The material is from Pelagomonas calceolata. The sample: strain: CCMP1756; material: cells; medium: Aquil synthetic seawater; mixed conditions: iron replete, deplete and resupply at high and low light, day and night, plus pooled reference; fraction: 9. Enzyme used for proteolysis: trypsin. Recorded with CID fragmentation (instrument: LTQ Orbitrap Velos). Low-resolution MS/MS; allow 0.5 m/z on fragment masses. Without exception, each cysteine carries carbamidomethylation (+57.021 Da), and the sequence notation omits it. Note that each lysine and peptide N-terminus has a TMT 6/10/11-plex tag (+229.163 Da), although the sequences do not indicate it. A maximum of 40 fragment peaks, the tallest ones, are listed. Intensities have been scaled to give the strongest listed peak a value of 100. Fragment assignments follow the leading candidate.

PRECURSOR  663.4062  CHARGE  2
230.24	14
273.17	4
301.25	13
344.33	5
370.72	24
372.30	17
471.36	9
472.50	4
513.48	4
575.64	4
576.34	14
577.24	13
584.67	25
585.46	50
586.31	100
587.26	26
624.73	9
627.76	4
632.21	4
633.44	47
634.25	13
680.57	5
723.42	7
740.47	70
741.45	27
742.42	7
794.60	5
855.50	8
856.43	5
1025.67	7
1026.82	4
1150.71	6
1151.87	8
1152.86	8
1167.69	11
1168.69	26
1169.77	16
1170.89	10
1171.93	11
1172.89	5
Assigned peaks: [(273.17, "a1"), (301.25, "b1"), (344.33, "a2"), (370.72, "y4++"), (372.30, "b2"), (471.36, "b3"), (513.48, "y7++"), (576.34, "b7++"), (586.31, "b4"), (587.26, "b4 iso1"), (723.42, "y4-NH3"), (740.47, "y4"), (741.45, "y4 iso1"), (794.60, "b6"), (855.50, "y5"), (856.43, "y5 iso1"), (1025.67, "y7"), (1026.82, "y7 iso1"), (1151.87, "b7")]
Plausible peptides:
1. AAVDAHKR - 0.98
PTMs: only the fixed ones; Chemical formula: C52[13C]8H102N16[15N]2O15; Calculated mass: 1324.7981 Da; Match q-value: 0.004; Neutral mass: 1324.798 Da